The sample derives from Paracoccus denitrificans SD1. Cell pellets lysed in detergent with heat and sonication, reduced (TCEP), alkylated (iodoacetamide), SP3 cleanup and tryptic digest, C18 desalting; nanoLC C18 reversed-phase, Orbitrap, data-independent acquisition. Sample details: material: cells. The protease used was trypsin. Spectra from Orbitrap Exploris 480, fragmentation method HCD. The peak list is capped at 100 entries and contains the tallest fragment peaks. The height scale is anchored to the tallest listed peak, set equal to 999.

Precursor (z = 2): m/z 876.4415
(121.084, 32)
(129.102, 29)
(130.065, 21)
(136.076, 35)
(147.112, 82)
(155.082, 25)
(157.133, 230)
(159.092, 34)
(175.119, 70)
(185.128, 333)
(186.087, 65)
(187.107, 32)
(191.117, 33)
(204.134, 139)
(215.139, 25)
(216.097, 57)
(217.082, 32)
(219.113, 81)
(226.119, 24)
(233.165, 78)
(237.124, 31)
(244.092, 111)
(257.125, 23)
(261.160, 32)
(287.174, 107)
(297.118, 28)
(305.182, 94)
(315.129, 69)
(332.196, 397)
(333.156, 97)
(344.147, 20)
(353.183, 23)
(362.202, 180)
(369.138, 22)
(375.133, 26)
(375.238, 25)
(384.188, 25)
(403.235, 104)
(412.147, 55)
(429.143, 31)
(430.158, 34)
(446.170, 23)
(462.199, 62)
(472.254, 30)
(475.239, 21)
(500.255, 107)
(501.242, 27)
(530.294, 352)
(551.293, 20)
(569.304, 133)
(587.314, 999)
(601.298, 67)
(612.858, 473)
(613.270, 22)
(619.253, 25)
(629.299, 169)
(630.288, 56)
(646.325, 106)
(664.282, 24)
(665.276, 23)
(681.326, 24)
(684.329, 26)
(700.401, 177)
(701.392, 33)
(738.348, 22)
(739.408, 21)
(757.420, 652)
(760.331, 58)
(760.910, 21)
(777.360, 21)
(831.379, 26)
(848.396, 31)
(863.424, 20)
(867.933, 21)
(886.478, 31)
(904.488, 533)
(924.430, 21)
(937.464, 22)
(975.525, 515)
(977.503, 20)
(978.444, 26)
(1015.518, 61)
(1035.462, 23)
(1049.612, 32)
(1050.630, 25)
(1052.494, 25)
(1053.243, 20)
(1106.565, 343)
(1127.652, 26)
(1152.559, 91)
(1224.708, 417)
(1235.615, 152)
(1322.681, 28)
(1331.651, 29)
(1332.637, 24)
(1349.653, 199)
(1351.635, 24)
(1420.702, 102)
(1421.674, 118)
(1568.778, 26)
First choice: ALFANEMAFGIGPAGTGK (0.99)
Formula: C79H122N20O23S
Theoretical neutral mass: 1750.8712 Da
Share of listed intensity explained: 74%
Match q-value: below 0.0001
From protein: PhoH-like protein (Pden_3692, A1B8B5)
Residues: 140-157
Protein's organism: Paracoccus denitrificans
Observed mass: 1750.868 Da
Matched peaks: {"y_1": 147.112, "y_2": 204.134, "y_3": 305.182, "y_4": 362.202, "y_6": 530.294, "y_7": 587.314, "y_8": 700.401, "y_9": 757.420, "y_10": 904.488, "y_11": 975.525, "y_12": 1106.565, "y_13": 1235.615, "y_14": 1349.653, "b_2": 185.128, "b_3": 332.196, "b_4": 403.235, "b_6": 646.325, "b_7": 777.360, "b_8": 848.396, "b_10": 1052.494, "y_1-H2O": 129.102, "y_2-NH3": 187.107, "y_3-H2O": 287.174, "y_7-H2O": 569.304, "y_9-H2O": 739.408, "y_10-H2O": 886.478, "y_14-H2O": 1331.651, "y_14-NH3": 1332.637, "b_5-NH3": 500.255, "b_6-NH3": 629.299, "b_7-NH3": 760.331, "b_8-NH3": 831.379, "b_9-NH3": 978.444, "b_10-NH3": 1035.462, "a_2": 157.133, "a_4": 375.238, "precursor-NH3 2+": 867.933, "int. GP": 155.082, "int. AN": 186.087, "int. FA-CO": 191.117, "int. GTG": 216.097, "int. FA": 219.113, "int. GPA": 226.119, "int. LF-CO": 233.165, "int. NE": 244.092, "int. LF": 261.160, "int. FAN": 333.156, "int. NEM": 375.133, "int. PAGTG": 384.188, "int. ANEM": 446.170, "int. FANE": 462.199}
Apparently also in the isolation window: EGQDVPPGPYALALAVR (2+, m/z 876.97): y_1 175.119, b_3 315.129, b_4 430.158, y_11 1127.652, y_12 1224.708